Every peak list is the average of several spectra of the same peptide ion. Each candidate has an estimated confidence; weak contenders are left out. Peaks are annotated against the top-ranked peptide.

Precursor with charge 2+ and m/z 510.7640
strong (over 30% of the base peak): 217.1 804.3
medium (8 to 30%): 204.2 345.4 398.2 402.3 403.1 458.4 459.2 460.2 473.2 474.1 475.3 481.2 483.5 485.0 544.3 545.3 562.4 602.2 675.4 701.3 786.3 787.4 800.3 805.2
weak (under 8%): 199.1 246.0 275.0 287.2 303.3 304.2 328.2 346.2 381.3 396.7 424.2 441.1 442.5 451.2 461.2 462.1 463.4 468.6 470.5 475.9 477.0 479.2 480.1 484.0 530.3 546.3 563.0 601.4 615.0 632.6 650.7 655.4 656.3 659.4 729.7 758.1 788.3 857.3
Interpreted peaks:
* 475.3 = y4
* 562.4 = y5 +S
* 675.4 = y6 +L
* 804.3 = y7 +E
* 217.1 = b2 +SE
* 544.3 = y5-18
* 199.1 = b2-18
* 328.2 = b3-18
* 857.3 = b8-17
* 805.2 = y7+i
Call: SEELSQTVK, 99%
PTMs: none | Explained intensity: 35% | Bond coverage: 4 of 8 | Residues the ladder does not order: S1-E2, Q6-K9

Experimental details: Origin (species): Schizosaccharomyces pombe. Fragmented by CID. MS2 resolution: low (0.5 m/z tolerance).